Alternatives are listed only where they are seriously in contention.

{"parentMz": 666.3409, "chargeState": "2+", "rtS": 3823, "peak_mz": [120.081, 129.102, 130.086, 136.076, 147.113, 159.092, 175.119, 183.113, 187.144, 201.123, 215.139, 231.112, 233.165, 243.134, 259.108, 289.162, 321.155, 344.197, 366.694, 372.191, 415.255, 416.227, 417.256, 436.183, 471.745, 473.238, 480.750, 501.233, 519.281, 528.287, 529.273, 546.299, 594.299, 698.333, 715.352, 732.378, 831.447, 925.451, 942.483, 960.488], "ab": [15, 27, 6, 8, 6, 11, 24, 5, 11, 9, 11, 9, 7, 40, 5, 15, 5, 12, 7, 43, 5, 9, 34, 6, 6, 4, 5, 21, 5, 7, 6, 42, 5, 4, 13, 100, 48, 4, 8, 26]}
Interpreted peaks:
175.12  y1 +R
289.16  y2 +N
417.26  y3 +K
546.30  y4 +E
732.38  y5 +W
366.69  y5 2+
831.45  y6 +V
416.23  y6 2+
960.49  y7 +E
480.75  y7 2+
259.11  b2 +[Gln->pyro-Glu]-QF
372.19  b3 +L
501.23  b4 +E
528.29  y4-H2O
529.27  y4-NH3
715.35  y5-NH3
942.48  y7-H2O
471.75  y7-H2O 2+
231.11  a2
344.20  a3
473.24  a4
215.14  int(LE-CO)
243.13  int(LE)
120.08  immonium F
159.09  immonium W
Peptide candidates:
#1 [Gln->pyro-Glu]-QFLEVWEKNR 0.99
Modified residues: cyclisation to pyroglutamate on the N-terminus; Formula: C62H90N16O17; Bond coverage: 8 of 9; From protein: Acylamino-acid-releasing enzyme (APEH, P13798); Protein positions: 119-128; Taxon: Homo sapiens; Residues whose order the peaks leave open: Q1-F2

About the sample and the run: The analysed material came from Homo sapiens. Conditions of this sample: clinical group: histologically normal; time: fetal; material: ovary; extract: basic reversed-phase peptide fractionation; method: basic reversed-phase fractionation, LTQ Orbitrap Elite; fraction: 16. Peptides were generated by digestion with trypsin. Fragmentation method: HCD.